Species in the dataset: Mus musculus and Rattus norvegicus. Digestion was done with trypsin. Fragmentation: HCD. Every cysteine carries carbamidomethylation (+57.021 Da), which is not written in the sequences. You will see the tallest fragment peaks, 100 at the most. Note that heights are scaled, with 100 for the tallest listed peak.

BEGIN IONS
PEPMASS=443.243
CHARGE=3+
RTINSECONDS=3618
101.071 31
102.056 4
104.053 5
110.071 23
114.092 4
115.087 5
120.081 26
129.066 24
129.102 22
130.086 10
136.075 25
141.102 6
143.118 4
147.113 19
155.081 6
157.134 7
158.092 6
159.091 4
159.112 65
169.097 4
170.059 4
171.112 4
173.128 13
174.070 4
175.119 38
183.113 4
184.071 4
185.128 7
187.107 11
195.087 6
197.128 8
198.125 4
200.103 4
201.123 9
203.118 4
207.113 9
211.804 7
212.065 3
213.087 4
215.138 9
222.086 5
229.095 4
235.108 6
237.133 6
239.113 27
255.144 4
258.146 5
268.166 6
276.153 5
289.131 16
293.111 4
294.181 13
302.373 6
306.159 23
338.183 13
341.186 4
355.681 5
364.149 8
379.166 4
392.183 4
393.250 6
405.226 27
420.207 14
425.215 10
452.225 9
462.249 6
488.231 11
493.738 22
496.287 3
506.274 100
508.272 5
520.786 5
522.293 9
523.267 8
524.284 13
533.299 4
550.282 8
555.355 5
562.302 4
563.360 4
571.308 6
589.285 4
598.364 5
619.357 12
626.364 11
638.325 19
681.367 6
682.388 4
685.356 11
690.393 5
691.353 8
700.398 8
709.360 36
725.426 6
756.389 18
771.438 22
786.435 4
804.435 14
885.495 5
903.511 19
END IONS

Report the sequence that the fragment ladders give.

A neutral mass of 1326.707 Da follows from the precursor at m/z 443.243 with charge 3+.

Beginning at water plus a proton (19.018), read the y ions from the C-terminus:
y1 175.119: +156.101 = R
y2 306.159: +131.040 = M
y3 405.226: +99.067 = V
y4 506.274: +101.048 = T
y5 619.357: +113.083 = L/I
y6 690.393: +71.036 = A
y7 804.435: +114.042 = N
y8 903.511: +99.076 = V
What remains between the final y ion and the whole peptide (MH+)? 424.20 = a stretch of undetermined residues

The b ions, taken from the N-terminus, build up from a proton (1.007):
b2 187.107: +186.100 = perhaps S + V (order unknown)
b4 425.215: +238.108 = perhaps H + T (order unknown)
b5 524.284: +99.069 = V
b6 638.325: +114.041 = N
b7 709.360: +71.035 = A

Combined: {186.100}{238.108}VNALTVMR. These steps give only the mass of each gap. Mass does not tell L from I, so L stands for either.

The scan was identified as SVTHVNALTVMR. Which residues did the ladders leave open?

SV accounts for the 186.100 gap (calc. 186.100).
TH accounts for the 238.108 gap (calc. 238.107).
The peptide's calculated mass is 1326.708 Da.

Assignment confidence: very high
Assigned peaks: 506.27 = y4, 159.11 = a2, 175.12 = y1, 709.36 = b7, 405.23 = y3, 239.11 = internal TH, 306.16 = y2, 110.07 = imm. H, 903.51 = y8, 638.33 = b6, 289.13 = y2-NH3, 804.44 = y7, 173.13 = internal VT-CO, 524.28 = b5, 338.18 = internal VTH, 619.36 = y5, 187.11 = b2, 425.22 = b4, 215.14 = internal LT, 452.23 = internal THVN, 201.12 = internal VT, 691.35 = b7-H2O, 197.13 = internal LT-H2O, 185.13 = internal AL, 157.13 = internal AL-CO, 681.37 = a7, 571.31 = y10++, 237.13 = internal HV, 462.25 = b9++, 158.09 = y1-NH3, 104.05 = imm. M, 885.50 = y8-H2O, 690.39 = y6, 520.79 = y9++, 562.30 = y10-H2O++, 169.10 = b2-H2O, 786.44 = y7-H2O, 203.12 = y3++, 183.11 = internal VT-H2O, 496.29 = a5